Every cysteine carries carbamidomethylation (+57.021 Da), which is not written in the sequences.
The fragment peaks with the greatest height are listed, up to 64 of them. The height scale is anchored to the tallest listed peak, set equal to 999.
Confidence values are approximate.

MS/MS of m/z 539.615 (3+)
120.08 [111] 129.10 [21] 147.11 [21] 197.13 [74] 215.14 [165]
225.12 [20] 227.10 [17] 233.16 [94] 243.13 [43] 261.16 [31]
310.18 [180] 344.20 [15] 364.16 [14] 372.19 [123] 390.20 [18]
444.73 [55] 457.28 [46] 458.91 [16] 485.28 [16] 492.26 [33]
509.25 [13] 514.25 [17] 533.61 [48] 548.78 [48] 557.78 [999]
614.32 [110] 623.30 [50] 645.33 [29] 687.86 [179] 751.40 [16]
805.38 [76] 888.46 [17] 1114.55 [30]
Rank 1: EIFIPEHKPTDYK (prob. 0.99)
PTMs: none
Monoisotopic mass: 1615.8246 Da
Matched intensity: 91%
Residues whose order the peaks leave open: E1-I2, P9-D11
Explained peaks: 557.78 is y9 2+; 310.18 is y2; 687.86 is y11 2+; 215.14 is a2; 372.19 is b3-H2O; 120.08 is immonium F; 614.32 is y10 2+; 233.16 is internal IF-CO; 444.73 is y7 2+; 623.30 is y5; 533.61 is precursor-H2O 3+; 548.78 is y9-H2O 2+; 243.13 is b2; 492.26 is internal PEHK; 261.16 is internal IF; 1114.55 is y9; 645.33 is b11-H2O 2+; 129.10 is y1-H2O; 147.11 is y1; 225.12 is b2-H2O; 390.20 is b3; 227.10 is internal PE; 888.46 is y7; 458.91 is y11 3+; 751.40 is y6; 364.16 is internal PEH; 509.25 is y8 2+

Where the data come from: The sample: run type: standard. Ions fragmented via HCD. No biological sample was used; the peptides were synthesised.